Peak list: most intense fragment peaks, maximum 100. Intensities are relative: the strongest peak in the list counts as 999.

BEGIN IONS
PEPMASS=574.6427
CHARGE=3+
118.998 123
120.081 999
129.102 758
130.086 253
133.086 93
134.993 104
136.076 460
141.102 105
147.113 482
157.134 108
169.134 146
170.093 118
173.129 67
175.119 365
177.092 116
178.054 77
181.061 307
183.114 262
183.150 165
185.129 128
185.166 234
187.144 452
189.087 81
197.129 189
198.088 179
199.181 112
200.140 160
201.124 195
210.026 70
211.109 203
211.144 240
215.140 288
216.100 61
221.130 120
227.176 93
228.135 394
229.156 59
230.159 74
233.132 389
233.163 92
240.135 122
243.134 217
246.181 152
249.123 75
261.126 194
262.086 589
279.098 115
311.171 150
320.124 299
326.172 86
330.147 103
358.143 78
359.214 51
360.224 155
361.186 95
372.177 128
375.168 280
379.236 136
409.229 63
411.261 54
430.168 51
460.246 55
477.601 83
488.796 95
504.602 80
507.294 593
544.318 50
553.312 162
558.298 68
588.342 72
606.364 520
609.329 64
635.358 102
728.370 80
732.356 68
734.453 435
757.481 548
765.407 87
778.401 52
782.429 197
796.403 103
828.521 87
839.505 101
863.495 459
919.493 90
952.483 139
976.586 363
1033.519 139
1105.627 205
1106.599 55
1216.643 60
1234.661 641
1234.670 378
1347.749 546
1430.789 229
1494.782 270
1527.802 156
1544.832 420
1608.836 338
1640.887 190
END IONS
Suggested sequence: INM[+15.9949]IEELEKVFNVK
Reliability: 99%
Not ruled out: none
Modified residues: oxidation on M3; Explained intensity: 47%; Backbone bonds with an ion: 13 of 13; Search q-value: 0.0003; Source protein: Lysine--tRNA ligase, cytoplasmic (KRS1, P15180); Position in protein: 398-411; Species: Saccharomyces cerevisiae; Neutral mass: 1720.906 Da
Ion assignments:
imm F 120.081
y1-H2O 129.102
y1-NH3 130.086
y1 147.113
a2 200.140
b2-NH3 211.109
b2 228.135
y2-NH3 229.156
y2 246.181
b3-CH4SO 311.171
b3-NH3 358.143
y6-NH3++ 359.214
y3 360.224
int(VFN) 361.186
int(IEE) 372.177
b3 375.168
y8++ 488.796
y4 507.294
y9-H2O++ 544.318
y9++ 553.312
y5 606.364
y10-NH3++ 609.329
y6 734.453
y13-NH3++ 796.403
y7 863.495
y8 976.586
y9 1105.627
y10-H2O 1216.643
y10 1234.670
y11 1347.749
y12-CH4SO 1430.789
y12 1494.782
y13-CH4SO 1544.832
y13 1608.836

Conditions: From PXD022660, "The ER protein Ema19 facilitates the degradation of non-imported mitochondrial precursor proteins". The study's record names Chlamydomonas reinhardtii and Saccharomyces cerevisiae. Sample conditions: material: cell lysate; medium: full medium with 2% glucose; extract: GFP-Trap co-immunoprecipitation, on-bead tryptic digest. The digest was prepared with trypsin. The mass spectrometer used for acquisition was Q Exactive HF. Note that fragments of known charge are reported as if singly charged.